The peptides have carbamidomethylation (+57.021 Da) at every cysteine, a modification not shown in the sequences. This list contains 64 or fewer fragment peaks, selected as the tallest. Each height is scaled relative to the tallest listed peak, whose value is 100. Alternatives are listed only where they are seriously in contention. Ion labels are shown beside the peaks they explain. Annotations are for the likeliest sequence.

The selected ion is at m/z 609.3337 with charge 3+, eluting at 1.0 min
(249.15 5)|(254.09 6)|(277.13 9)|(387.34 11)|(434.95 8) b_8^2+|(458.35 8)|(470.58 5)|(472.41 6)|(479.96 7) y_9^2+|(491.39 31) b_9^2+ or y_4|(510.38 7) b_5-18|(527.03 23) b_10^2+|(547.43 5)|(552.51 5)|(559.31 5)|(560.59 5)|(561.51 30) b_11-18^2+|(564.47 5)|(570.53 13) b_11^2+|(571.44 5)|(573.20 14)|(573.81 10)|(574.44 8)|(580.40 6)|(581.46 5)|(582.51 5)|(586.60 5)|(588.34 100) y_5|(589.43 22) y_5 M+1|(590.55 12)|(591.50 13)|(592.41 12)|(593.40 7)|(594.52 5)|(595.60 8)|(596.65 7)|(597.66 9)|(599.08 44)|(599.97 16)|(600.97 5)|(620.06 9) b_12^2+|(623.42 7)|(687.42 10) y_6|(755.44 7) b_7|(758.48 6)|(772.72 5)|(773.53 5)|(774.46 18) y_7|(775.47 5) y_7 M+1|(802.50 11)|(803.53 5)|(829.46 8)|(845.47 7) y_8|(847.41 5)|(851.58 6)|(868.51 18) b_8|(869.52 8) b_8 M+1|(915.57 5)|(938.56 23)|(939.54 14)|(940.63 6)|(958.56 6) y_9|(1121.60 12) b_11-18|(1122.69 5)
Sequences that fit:
1) ITANQNLIIASVPESQK - near certain
Calculated monoisotopic mass: 1824.9945 Da | Explained intensity: 47% | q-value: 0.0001 | Order not shown by the fragments: I1-L7, P13-K17

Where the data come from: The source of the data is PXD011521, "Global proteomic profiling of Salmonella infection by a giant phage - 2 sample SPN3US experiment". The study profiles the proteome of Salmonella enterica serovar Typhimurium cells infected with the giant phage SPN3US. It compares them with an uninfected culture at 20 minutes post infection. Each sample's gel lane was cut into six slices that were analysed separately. enzyme=trypsin. The data come from LTQ Orbitrap Velos. Low-resolution MS/MS; allow 0.5 m/z on fragment masses.